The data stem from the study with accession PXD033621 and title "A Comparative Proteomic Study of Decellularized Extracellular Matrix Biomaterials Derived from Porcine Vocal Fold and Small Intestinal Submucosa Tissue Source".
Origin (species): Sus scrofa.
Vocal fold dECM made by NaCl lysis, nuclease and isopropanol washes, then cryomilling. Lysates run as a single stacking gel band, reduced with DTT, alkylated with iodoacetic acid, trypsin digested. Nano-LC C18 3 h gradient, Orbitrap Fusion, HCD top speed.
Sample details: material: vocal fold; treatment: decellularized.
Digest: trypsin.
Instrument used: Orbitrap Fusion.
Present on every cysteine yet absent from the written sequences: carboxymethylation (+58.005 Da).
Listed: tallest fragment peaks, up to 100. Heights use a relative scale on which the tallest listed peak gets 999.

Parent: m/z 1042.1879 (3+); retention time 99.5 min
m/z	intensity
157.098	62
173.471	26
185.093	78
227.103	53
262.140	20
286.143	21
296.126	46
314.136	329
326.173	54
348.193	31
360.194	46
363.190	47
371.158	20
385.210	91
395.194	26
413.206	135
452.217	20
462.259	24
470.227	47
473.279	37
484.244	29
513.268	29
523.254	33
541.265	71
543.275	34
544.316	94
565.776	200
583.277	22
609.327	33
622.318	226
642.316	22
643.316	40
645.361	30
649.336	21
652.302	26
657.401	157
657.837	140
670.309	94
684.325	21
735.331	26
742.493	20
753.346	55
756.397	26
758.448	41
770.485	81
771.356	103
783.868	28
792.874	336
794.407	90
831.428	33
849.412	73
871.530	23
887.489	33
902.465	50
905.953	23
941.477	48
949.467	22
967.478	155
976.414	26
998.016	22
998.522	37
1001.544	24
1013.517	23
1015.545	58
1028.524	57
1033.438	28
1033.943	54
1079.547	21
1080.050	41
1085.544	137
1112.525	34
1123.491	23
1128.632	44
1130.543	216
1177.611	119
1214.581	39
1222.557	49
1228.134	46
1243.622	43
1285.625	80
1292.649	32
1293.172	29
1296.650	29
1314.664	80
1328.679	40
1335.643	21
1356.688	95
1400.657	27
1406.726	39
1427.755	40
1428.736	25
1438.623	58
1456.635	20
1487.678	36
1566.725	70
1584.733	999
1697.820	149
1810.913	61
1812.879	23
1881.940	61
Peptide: SPEVGAETPVYLALLPSDAEGPHGQFVTDK (confidence 95%)
Precursor mass error: +0.6 ppm
Share of listed intensity explained: 77%
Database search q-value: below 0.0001
Identified fragments: a2 = 157.10, b2 = 185.09, internal-PE = 227.10, y2 = 262.14, a3 = 286.14, b3-H2O = 296.13, b3 = 314.14, internal-PEV = 326.17, internal-YLA = 348.19, y6-H2O++ = 360.19, y3 = 363.19, internal-PSDA = 371.16, a4 = 385.21, b4-H2O = 395.19, b4 = 413.21, b5-H2O = 452.22, y4 = 462.26, b5 = 470.23, internal-PVYL = 473.28, a6 = 513.27, b6-H2O = 523.25, b6 = 541.27, y10++ = 543.28, internal-PVYLA = 544.32, internal-PEVGAE = 583.28, y5 = 609.33, a7 = 642.32, y12++ = 643.32, b7-H2O = 652.30, internal-PVYLAL = 657.40, b7 = 670.31, b8-H2O = 753.35, b8 = 771.36, y15-H2O++ = 783.87, y15++ = 792.87, y7 = 794.41, y16++ = 849.41, y17++ = 905.95, y18++ = 941.48, b10-H2O = 949.47, b10 = 967.48, y19++ = 998.02, y19++ isotope = 998.52, y9 = 1028.52, y20++ = 1079.55, y20++ isotope = 1080.05, y10 = 1085.54, b11-H2O = 1112.53, b11 = 1130.54, y22++ = 1177.61, y11 = 1214.58, y23++ = 1228.13, b12 = 1243.62, y12 = 1285.63, y24++ = 1292.65, b13-H2O = 1296.65, b13 = 1314.66, y26++ = 1356.69, y13 = 1400.66, b14 = 1427.76, y14 = 1487.68, y15-H2O = 1566.73, y15 = 1584.73, y16 = 1697.82, y17 = 1810.91, y18 = 1881.94